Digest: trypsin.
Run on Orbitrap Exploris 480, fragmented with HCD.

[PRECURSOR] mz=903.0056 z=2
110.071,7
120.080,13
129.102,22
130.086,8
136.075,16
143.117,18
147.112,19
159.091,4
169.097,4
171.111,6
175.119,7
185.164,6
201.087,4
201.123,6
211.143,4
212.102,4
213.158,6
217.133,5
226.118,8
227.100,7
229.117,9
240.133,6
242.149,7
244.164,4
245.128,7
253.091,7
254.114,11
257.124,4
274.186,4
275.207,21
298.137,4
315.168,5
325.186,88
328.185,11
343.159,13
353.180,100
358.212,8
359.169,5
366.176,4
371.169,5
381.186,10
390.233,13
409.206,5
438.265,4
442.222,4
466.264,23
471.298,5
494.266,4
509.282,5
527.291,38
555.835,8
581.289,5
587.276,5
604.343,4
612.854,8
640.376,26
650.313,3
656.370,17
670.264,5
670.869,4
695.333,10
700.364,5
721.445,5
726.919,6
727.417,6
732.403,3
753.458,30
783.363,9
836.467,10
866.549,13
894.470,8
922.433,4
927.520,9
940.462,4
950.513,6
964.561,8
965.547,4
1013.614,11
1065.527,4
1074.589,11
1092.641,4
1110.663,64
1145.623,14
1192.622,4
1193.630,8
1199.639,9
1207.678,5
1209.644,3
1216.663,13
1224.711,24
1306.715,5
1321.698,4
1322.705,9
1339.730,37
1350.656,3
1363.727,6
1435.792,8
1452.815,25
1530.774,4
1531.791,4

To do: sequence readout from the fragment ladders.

The precursor is at m/z 903.0056, its charge is 2+, and its neutral mass is 1803.997 Da.

y ladder, starting at 19.018 for water plus a proton, read from the C-terminus:
y1 147.112: +128.094 = K
y2 275.207: +128.095 = K
y3 390.233: +115.026 = D
y4 527.291: +137.058 = H
y5 640.376: +113.085 = L/I
y6 753.458: +113.082 = L/I
y7 866.549: +113.091 = L/I
y8 1013.614: +147.065 = F
y9 1110.663: +97.049 = P
y10 1224.711: +114.048 = N
y11 1339.730: +115.019 = D
y12 1452.815: +113.085 = L/I
Last y ion to MH+: 352.19 = a stretch that the mass alone does not identify

In the b series, reading runs from the N-terminus and begins at a proton (1.007):
b? 254.114: +253.107 = a stretch that the mass alone does not identify
b? 353.180: +99.066 = V
b? 466.264: +113.084 = L/I
b? 581.289: +115.025 = D
b? 695.333: +114.044 = N

What the steps support is [253.107 Da]VLDNPFLLLHDKK; they leave the rest open. L stands for leucine or isoleucine, which have the same mass.

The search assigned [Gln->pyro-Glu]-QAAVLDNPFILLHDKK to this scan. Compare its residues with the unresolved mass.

253.107: [Gln->pyro-Glu]-QAA, 253.106 by calculation
Calculated mass 1803.988 Da; observed 1803.997 Da.

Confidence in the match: very strong, 99%
Peak annotations:
* 110.071 = imm H
* 120.080 = imm F
* 129.102 = y_1-18
* 130.086 = y_1-17
* 143.117 = AV-28 internal
* 147.112 = y_1
* 171.111 = AV internal
* 185.164 = VL-28 internal
* 201.123 = LD-28 internal
* 212.102 = NP internal
* 213.158 = VL internal
* 217.133 = PF-28 internal
* 226.118 = a_3
* 229.117 = LD internal
* 242.149 = AAV internal
* 245.128 = PF internal
* 253.091 = HD internal
* 254.114 = b_3
* 275.207 = y_2
* 325.186 = a_4
* 328.185 = VLD internal
* 343.159 = LDN internal
* 353.180 = b_4
* 358.212 = PFI internal
* 359.169 = NPF internal
* 366.176 = LHD internal
* 381.186 = HDK internal
* 390.233 = y_3
* 466.264 = b_5
* 471.298 = PFIL internal
* 509.282 = y_4-18
* 527.291 = y_4
* 555.835 = y_9^2+
* 581.289 = b_6
* 604.343 = y_10-17^2+
* 612.854 = y_10^2+
* 640.376 = y_5
* 695.333 = b_7
* 753.458 = y_6
* 866.549 = y_7
* 922.433 = b_9-17
* 1013.614 = y_8
* 1110.663 = y_9
* 1207.678 = y_10-17
* 1224.711 = y_10
* 1322.705 = y_11-17
* 1339.730 = y_11
* 1435.792 = y_12-17
* 1452.815 = y_12